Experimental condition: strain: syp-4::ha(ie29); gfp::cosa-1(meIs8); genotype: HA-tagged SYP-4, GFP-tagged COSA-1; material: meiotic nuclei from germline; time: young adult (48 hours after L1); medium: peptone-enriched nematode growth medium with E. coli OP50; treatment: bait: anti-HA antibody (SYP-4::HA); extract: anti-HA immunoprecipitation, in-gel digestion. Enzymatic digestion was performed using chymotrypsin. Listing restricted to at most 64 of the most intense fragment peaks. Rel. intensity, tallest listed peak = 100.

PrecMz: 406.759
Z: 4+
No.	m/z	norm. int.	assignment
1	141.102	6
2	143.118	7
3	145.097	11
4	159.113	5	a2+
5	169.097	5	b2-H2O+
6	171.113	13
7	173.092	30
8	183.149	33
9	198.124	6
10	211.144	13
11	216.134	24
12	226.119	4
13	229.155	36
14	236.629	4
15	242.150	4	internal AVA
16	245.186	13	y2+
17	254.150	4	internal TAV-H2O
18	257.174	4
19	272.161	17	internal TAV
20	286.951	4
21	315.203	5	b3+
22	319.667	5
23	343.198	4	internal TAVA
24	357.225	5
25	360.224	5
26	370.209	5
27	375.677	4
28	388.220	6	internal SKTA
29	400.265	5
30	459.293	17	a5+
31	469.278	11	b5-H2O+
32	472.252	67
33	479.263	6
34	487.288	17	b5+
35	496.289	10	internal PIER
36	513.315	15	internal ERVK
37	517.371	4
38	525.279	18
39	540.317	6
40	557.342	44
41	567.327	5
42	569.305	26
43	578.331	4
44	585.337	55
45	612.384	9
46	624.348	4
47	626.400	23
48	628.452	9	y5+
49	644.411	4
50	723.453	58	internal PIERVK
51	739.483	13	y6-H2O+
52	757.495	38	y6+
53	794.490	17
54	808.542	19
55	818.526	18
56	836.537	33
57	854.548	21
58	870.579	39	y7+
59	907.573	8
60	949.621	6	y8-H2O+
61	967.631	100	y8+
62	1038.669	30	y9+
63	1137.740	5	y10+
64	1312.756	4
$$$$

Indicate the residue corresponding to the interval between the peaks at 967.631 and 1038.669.
gap=71.038; residue=alanine (A); residue mass=71.037

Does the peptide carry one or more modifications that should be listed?
No modification to report.

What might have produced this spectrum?
1. VSKTAVAPIERVKLL (confidence 0.99)

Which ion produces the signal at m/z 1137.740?
m/z 1137.740 is y10+: the last 10 residues (VAPIERVKLL), charge 1+.

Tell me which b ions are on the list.
b3 and b5.

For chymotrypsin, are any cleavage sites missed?
Cleavage did not occur after L14; the total is 1.

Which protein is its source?
ADP/ATP translocase (ant-1.4, G5EFU2), residues 38 to 52 (other genes whose proteins hold it: 3).